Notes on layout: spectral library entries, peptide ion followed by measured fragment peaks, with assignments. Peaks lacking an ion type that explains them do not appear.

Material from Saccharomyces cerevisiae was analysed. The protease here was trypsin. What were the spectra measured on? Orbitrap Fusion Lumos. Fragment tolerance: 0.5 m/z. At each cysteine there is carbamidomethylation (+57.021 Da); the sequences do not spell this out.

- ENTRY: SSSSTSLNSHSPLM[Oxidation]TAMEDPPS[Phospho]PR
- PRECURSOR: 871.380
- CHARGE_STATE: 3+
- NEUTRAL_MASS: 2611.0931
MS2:
moz=147.09; ab=173; ion=a2
moz=157.07; ab=125; ion=b2-H2O or y1-H2O
moz=175.13; ab=201; ion=y1 or b2
moz=244.13; ab=197; ion=b3-H2O
moz=272.19; ab=554; ion=y2
moz=341.25; ab=187; ion=y3-H3PO4
moz=426.41; ab=93; ion=b9^2
moz=438.27; ab=126; ion=y4-H3PO4
moz=535.27; ab=1000; ion=y5-H3PO4
moz=536.24; ab=393; ion=y4
moz=537.20; ab=79; ion=b6
moz=633.25; ab=861; ion=y5
moz=634.30; ab=296; ion=y5 isotope
moz=650.30; ab=89; ion=b7 or y6-H3PO4
moz=910.45; ab=100; ion=y8-H3PO4
moz=1008.51; ab=105; ion=y8
moz=1075.61; ab=85; ion=b11
moz=1285.65; ab=86; ion=b13
How sure: 95%
Not ruled out: SSSSTSLNSHSPLMTAM[Oxidation]EDPPS[Phospho]PR 5%

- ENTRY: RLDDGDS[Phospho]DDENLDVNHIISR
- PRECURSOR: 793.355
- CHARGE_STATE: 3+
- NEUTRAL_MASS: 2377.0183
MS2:
moz=175.16; ab=296; ion=y1
moz=262.13; ab=419; ion=y2
moz=313.33; ab=521; ion=y5^2
moz=370.46; ab=296; ion=y6^2
moz=375.22; ab=776; ion=y3
moz=385.32; ab=427; ion=b3
moz=419.94; ab=282; ion=y7^2
moz=477.36; ab=282; ion=y8^2
moz=486.38; ab=412; ion=b9-H3PO4^2
moz=488.37; ab=858; ion=y4
moz=500.28; ab=854; ion=b4
moz=557.29; ab=227; ion=b5
moz=625.37; ab=640; ion=y5
moz=626.29; ab=236; ion=y5 isotope
moz=672.37; ab=309; ion=b6
moz=739.42; ab=937; ion=y6
moz=740.40; ab=361; ion=y6 isotope
moz=760.94; ab=719; ion=parent-H3PO4^3
moz=838.52; ab=626; ion=y7
moz=839.44; ab=371; ion=y7 isotope
moz=856.33; ab=364; ion=b8-H3PO4
moz=953.56; ab=1000; ion=y8
moz=954.48; ab=684; ion=y8 isotope
moz=971.39; ab=710; ion=b9-H3PO4
moz=972.39; ab=345; ion=b9-H3PO4 isotope
moz=1066.71; ab=275; ion=y9
moz=1100.44; ab=383; ion=b10-H3PO4
moz=1198.43; ab=256; ion=b10
How sure: 99%

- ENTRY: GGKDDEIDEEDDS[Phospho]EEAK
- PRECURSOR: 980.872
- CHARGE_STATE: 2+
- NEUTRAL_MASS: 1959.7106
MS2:
moz=129.08; ab=1000; ion=y1-H2O
moz=147.18; ab=249; ion=y1
moz=218.07; ab=603; ion=y2
moz=358.09; ab=397; ion=b4
moz=445.11; ab=298; ion=a5
moz=455.16; ab=296; ion=b5-H2O
moz=473.31; ab=648; ion=b5
moz=476.47; ab=382; ion=y4
moz=545.33; ab=346; ion=y5-H3PO4
moz=602.24; ab=357; ion=b6
moz=643.30; ab=322; ion=y5
moz=660.30; ab=739; ion=y6-H3PO4
moz=775.35; ab=475; ion=y7-H3PO4
moz=830.26; ab=409; ion=b8
moz=941.46; ab=284; ion=b9-H2O
moz=1033.56; ab=321; ion=y9-H3PO4
moz=1148.44; ab=808; ion=y10-H3PO4
moz=1149.54; ab=344; ion=y10-H3PO4 isotope
moz=1261.58; ab=310; ion=y11-H3PO4
How sure: 99%